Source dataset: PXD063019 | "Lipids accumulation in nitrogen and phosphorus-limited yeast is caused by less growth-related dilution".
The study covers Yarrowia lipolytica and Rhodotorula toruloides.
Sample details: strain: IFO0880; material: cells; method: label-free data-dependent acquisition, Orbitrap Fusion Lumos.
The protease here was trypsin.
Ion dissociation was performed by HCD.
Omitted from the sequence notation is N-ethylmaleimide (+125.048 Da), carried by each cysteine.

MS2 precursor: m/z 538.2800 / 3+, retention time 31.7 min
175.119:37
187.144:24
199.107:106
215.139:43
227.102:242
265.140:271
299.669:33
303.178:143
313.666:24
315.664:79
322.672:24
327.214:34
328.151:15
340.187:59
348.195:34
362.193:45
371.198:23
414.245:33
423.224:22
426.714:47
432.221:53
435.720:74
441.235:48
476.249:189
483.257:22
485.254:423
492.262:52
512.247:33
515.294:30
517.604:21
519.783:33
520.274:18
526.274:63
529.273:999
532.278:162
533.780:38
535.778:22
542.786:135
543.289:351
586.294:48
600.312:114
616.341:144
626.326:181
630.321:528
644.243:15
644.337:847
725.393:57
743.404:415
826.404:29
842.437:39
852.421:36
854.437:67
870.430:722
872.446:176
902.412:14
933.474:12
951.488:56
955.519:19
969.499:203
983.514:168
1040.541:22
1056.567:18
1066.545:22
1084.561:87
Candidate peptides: {"RAVSETPELTPEQR": "high"}
Modifications: none
Chemical formula: C67H113N21O25
Calculated monoisotopic mass: 1611.8216 Da
Mass error: -2.2 ppm
Neutral mass: 1611.818 Da
Annotation: y1 +R = 175.119, y2 +Q = 303.178, y3 +E = 432.221, y4 +P = 529.273, y4(2+) = 265.140, y5 +T = 630.321, y5(2+) = 315.664, y6 +L = 743.404, y7 +E = 872.446, y8 +P = 969.499, y8(2+) = 485.254, y9(2+) +T = 535.778, b3 +RAV = 327.214, b4 +S = 414.245, b5 +E = 543.289, b6 +T = 644.337, b6(2+) = 322.672, b7(2+) +P = 371.198, b8 +E = 870.430, b8(2+) = 435.720, b9 +L = 983.514, b9(2+) = 492.262, b10 +T = 1084.561, b10(2+) = 542.786, y4-17 = 512.247, y6-18 = 725.393, y7-18 = 854.437, y8-18 = 951.488, y8-18(2+) = 476.249, b6-18 = 626.326, b6-18(2+) = 313.666, b7-18(2+) = 362.193, b8-18 = 852.421, b8-18(2+) = 426.714, b9-18(2+) = 483.257, b10-18 = 1066.545, b10-18(2+) = 533.780, a5 = 515.294, a6 = 616.341, a8 = 842.437, a9 = 955.519, a10 = 1056.567, precursor-18(3+) = 532.278, internal LT-28 = 187.144, internal TP = 199.107, internal LT = 215.139, internal PE = 227.102, internal ETP = 328.151, internal PEL = 340.187, internal TPEL = 441.235